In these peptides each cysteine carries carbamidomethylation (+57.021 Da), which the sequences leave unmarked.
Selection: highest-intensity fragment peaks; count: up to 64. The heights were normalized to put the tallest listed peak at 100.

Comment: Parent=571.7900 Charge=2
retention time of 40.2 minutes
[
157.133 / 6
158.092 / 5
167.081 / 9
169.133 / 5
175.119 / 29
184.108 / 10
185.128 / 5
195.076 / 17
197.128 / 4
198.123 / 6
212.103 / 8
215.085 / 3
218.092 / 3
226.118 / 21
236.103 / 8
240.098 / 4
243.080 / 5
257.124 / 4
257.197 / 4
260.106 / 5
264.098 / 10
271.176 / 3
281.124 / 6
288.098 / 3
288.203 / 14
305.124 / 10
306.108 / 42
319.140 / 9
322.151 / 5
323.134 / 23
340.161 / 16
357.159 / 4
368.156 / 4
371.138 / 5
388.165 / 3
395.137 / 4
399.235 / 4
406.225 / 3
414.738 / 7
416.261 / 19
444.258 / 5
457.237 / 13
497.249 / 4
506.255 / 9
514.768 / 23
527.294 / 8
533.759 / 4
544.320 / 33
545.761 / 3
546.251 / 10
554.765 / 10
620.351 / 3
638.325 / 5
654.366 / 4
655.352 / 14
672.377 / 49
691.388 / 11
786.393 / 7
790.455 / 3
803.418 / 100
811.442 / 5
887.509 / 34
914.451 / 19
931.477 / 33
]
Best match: NPQMQQQLR (0.99)
Elemental formula: C46H79N17O15S
Calculated mass: 1141.5662 Da
Matched intensity: 64%
Backbone bonds with an ion: 8 of 8
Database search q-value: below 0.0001
Protein match: Trigger factor (tig, Q5LR43)
Protein positions: 397-405
Matched peaks:
175.119: y1 +R
288.203: y2 +L
416.261: y3 +Q
544.320: y4 +Q
672.377: y5 +Q
803.418: y6 +M
931.477: y7 +Q
514.768: y8++ +P
212.103: b2 +NP
340.161: b3 +Q
158.092: y1-NH3
271.176: y2-NH3
399.235: y3-NH3
527.294: y4-NH3
655.352: y5-NH3
786.393: y6-NH3
914.451: y7-NH3
506.255: y8-NH3++
195.076: b2-NH3
322.151: b3-H2O
323.134: b3-NH3
184.108: a2
198.123: int(PQ-CO)
226.118: int(PQ)
257.124: int(QQ)
260.106: int(QM)
357.159: int(PQM)
388.165: int(QMQ)
Looks chimeric with: KKPVAGFIAGR/2 at m/z 572.35, with b2 257.197, y6 620.351, y7 691.388, y8 790.455, y9 887.509

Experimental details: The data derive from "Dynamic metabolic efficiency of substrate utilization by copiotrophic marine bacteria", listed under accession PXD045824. Organisms in this study: Alteromonas macleodii and Ruegeria pomeroyi DSS-3. Digestion protease: trypsin. These spectra were measured on Orbitrap Fusion.